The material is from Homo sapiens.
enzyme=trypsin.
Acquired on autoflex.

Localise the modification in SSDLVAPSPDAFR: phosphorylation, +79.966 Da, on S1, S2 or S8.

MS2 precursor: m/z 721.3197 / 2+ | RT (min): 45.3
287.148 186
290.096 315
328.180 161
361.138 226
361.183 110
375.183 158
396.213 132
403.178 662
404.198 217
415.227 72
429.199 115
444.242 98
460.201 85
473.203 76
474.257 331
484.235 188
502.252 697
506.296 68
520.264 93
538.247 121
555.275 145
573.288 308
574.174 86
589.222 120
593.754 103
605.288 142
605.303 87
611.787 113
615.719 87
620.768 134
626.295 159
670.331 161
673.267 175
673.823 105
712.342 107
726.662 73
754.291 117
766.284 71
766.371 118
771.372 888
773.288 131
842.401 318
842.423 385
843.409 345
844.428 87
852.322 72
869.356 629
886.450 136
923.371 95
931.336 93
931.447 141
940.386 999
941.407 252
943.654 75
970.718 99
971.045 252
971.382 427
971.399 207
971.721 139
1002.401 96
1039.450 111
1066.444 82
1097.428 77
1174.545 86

Evidence: b4 at 403.178, b5 at 502.252 and y8 at 940.386. Fits S8. Does not fit S2. Compatible with b4 at 403.178, b5 at 502.252 and y8 at 940.386: S8. Not compatible: S1. Position of the modification: S8. Written out: SSDLVAPS(ph)PDAFR.

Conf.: very strong
Annotation: 290.096 b3 | 375.183 a4 | 403.178 b4 | 484.235 b5-H2O | 502.252 b5 | 555.275 b6-H2O | 573.288 b6 | 605.303 y5 | 670.331 b7 | 754.291 y6-H2O | 771.372 y7-H3PO4 | 842.423 y8-H3PO4 | 852.322 y7-NH3 | 869.356 y7 | 923.371 y8-NH3 | 940.386 y8 | 1039.450 y9